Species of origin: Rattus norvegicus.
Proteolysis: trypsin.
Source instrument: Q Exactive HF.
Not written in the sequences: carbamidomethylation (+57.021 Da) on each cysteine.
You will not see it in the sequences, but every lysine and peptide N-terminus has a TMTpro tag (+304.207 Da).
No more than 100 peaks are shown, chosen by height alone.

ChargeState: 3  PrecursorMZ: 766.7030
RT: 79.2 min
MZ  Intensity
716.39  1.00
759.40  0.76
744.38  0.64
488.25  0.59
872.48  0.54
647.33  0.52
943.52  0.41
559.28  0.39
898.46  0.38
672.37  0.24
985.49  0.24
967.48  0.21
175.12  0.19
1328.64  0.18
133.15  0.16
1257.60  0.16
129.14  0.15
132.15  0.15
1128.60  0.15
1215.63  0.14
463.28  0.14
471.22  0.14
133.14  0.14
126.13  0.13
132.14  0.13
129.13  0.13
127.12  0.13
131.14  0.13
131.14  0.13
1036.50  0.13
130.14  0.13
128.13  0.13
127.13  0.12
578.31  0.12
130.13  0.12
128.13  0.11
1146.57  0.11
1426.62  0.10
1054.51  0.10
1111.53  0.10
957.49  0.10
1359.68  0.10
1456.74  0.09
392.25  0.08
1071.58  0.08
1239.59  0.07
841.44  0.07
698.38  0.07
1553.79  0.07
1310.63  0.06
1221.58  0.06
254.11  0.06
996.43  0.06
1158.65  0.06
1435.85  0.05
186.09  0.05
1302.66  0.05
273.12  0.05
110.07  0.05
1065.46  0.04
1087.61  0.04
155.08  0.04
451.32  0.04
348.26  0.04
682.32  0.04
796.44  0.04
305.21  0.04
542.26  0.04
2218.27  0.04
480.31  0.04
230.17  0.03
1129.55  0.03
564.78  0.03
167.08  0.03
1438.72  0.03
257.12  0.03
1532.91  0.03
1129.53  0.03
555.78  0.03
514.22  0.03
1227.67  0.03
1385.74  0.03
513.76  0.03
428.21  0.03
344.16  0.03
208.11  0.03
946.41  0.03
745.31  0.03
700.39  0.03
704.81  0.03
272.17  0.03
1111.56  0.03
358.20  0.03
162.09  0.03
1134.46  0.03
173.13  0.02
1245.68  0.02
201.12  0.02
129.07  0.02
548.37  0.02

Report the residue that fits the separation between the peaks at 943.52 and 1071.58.
With a residue mass of 128.06, glutamine (Q) matches the gap of 128.06.

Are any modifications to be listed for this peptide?
Yes, it bears phosphorylation on S4.

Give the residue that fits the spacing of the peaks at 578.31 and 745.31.
The distance between the peaks is 167.00, which fits the residue mass of serine (S) with phosphorylation, 167.00.

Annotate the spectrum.
* 126.13 = reporter
* 127.12 = reporter
* 127.13 = reporter
* 128.13 = reporter
* 128.13 = reporter
* 129.13 = reporter
* 129.14 = reporter
* 130.13 = reporter
* 130.14 = reporter
* 131.14 = reporter
* 131.14 = reporter
* 132.14 = reporter
* 132.15 = reporter
* 133.14 = reporter
* 133.15 = reporter
* 155.08 = int PG
* 173.13 = int LS-28
* 175.12 = y1
* 186.09 = int GQ
* 201.12 = int LS
* 257.12 = int GQA
* 273.12 = int SGQ
* 305.21 = cleaved tag
* 344.16 = int SGQA
* 392.25 = b1
* 463.28 = b2
* 471.22 = y4-17
* 488.25 = y4
* 514.22 = int PGSSGQ
* 542.26 = y5-17
* 559.28 = y5
* 578.31 = b3
* 647.33 = b4-98
* 672.37 = y6
* 744.38 = b5-98
* 745.31 = b4
* 759.40 = y7
* 841.44 = b6-98
* 872.48 = y8
* 898.46 = b7-98
* 943.52 = y9
* 985.49 = b8-98
* 996.43 = b7
* 1065.46 = b8-18
* 1071.58 = y10
* 1111.56 = y11-17
* 1128.60 = y11
* 1129.55 = b10-98
* 1215.63 = y12
* 1257.60 = b11-98
* 1302.66 = y13
* 1328.64 = b12-98
* 1359.68 = y14
* 1426.62 = b12
* 1438.72 = y15-18
* 1456.74 = y15
* 1553.79 = y16

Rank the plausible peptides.
* SADS[Phospho]PPGSSGQALSLAPSER [secure, 99%]